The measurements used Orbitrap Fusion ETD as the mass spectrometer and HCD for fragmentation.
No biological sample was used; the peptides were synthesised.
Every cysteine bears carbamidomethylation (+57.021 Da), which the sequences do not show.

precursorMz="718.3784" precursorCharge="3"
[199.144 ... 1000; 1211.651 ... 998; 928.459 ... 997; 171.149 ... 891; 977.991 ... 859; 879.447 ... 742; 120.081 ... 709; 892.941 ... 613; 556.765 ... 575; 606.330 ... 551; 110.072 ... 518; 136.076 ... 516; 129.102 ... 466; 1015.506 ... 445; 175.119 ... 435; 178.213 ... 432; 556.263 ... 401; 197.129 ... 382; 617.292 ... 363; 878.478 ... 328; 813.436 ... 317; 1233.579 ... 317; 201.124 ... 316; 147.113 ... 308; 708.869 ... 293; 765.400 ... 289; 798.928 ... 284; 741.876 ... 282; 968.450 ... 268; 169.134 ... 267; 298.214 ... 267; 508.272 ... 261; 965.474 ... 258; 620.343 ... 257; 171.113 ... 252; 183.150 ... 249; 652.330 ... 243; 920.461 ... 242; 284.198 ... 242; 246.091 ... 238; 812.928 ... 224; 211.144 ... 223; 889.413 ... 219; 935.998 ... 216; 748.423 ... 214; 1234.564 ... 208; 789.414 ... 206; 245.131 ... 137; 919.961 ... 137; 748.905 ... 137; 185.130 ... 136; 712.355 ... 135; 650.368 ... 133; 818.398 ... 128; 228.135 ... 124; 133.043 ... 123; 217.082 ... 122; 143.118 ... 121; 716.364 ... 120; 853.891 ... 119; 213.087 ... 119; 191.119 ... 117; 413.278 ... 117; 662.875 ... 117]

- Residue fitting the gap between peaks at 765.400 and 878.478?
  Observed 113.078, residue mass 113.084, matched to leucine or isoleucine (L/I).

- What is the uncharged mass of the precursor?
  From (m/z − 1.00728) × 3 we get 2152.113 Da.

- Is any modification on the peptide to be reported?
  No modification to report.

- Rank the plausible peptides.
  VVVACENGLPVHLDQSIFR
Certainty: secure, 99%
Close rivals: none

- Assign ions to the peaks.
  - 110.072: Imm-H
- 120.081: Imm-F
- 133.043: Imm-C(cam)
- 143.118: internal VA-CO
- 169.134: internal PV-CO
- 171.113: internal VA
- 171.149: a(2)
- 175.119: y(1)
- 183.150: internal LP-CO
- 197.129: internal PV
- 199.144: b(2)
- 201.124: internal SI
- 211.144: internal LP
- 298.214: b(3)
- 508.272: y(8)++
- 606.330: y(10)++
- 650.368: y(5)
- 652.330: y(17)+++
- 662.875: y(11)++
- 748.423: y(13)++
- 765.400: y(6)
- 812.928: y(14)++
- 813.436: y(14)++ 13C
- 878.478: y(7)
- 892.941: y(15)++
- 919.961: y(16)-NH3++
- 920.461: y(16)-NH3++ 13C
- 928.459: y(16)++
- 977.991: y(17)++
- 1211.651: y(10)